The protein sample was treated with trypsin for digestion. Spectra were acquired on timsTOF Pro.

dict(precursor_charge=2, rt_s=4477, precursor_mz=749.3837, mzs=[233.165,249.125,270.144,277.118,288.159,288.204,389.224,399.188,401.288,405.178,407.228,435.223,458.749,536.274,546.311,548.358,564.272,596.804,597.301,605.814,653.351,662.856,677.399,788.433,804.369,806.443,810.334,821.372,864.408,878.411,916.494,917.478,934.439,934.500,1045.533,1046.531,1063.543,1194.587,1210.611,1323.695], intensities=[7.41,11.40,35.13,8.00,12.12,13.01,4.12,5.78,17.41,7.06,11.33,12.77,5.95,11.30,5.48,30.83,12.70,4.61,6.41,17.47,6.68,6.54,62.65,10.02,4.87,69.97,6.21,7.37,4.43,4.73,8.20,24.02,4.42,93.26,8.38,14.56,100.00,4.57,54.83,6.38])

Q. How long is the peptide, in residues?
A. 12 residues in total.

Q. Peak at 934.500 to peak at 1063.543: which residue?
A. The gap is 129.043, which matches glutamate (E), residue mass 129.043.

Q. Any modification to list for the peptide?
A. No.

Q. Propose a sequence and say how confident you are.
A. SSLFEQEEFLIR (0.99)

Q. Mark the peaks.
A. FE-CO internal 249.125 | b3-H2O 270.144 | FE internal 277.118 | b3 288.159 | y2 288.204 | y3 401.288 | FEQ internal 405.178 | a4 407.228 | b4 435.223 | y7-H2O²⁺ 458.749 | a5 536.274 | y4 548.358 | b5 564.272 | y9-H2O²⁺ 596.804 | y9-NH3²⁺ 597.301 | y9²⁺ 605.814 | y10-H2O²⁺ 653.351 | y5 677.399 | y6-H2O 788.433 | y6 806.443 | b7 821.372 | y7-H2O 916.494 | y7-NH3 917.478 | y7 934.500 | y8-H2O 1045.533 | y8-NH3 1046.531 | y8 1063.543 | y9 1210.611 | y10 1323.695

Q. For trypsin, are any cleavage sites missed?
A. None.

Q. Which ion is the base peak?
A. The m/z 1063.543 peak is y8, meaning the last 8 residues (EQEEFLIR), charge 1+.